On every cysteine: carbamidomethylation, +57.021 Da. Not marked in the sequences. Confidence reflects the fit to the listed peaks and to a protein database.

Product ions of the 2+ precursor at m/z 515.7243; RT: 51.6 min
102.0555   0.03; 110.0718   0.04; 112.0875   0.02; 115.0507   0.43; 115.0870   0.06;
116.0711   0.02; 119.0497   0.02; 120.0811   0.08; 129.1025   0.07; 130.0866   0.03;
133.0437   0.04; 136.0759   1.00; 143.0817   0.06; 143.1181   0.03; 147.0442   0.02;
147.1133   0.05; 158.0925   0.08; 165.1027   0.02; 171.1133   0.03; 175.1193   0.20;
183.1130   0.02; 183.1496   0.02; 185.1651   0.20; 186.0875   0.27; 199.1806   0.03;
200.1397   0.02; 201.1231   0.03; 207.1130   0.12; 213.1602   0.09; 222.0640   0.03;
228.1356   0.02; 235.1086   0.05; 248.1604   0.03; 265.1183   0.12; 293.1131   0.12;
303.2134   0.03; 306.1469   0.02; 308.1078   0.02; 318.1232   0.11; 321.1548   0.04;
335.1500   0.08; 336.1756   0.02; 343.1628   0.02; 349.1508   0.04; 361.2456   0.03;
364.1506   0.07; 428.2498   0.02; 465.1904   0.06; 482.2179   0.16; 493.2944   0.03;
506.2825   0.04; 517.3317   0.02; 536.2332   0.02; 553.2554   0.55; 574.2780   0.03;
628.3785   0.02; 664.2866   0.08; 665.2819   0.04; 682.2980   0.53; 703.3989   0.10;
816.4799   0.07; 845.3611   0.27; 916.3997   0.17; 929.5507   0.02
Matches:
- (carb)-AAYEAFCR 99%
Molecular formula: C44H63N13O14S | Theoretical neutral mass: 1029.4338 Da | Precursor mass error: +0.2 ppm | Protein: Succinate-semialdehyde dehydrogenase, mitochondrial (ALDH5A1, P51649) | Residues: 104-111 | Organism: Homo sapiens | Precursor neutral mass: 1029.434 Da | Order taken from the database: none
Explained peaks:
175.1193 y1 +R
335.1500 y2 +C
482.2179 y3 +F
553.2554 y4 +A
682.2980 y5 +E
845.3611 y6 +Y
916.3997 y7 +A
115.0507 b1 +(carb)-A
186.0875 b2 +A
349.1508 b3 +Y
318.1232 y2-NH3
465.1904 y3-NH3
536.2332 y4-NH3
664.2866 y5-H2O
158.0925 a2
321.1548 a3
207.1130 int(AY-CO)
235.1086 int(AY)
265.1183 int(YE-CO)
293.1131 int(YE)
308.1078 int(FC)
364.1506 int(AYE)
102.0555 Imm-E
112.0875 Imm-R-NH3
120.0811 Imm-F
133.0437 Imm-C(cam)
136.0759 Imm-Y
Probable co-eluting peptide: VLIGEGVLTK [z=2] - y1 147.1133, b2 213.1602, y2 248.1604, y3 361.2456, y5 517.3317, y7 703.3989, y8 816.4799

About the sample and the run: The sample comes from Homo sapiens. Recorded for this sample: material: liver tissue; method: LC-MS/MS, Q Exactive HF. The proteins had been digested by trypsin. Which fragmentation method? HCD.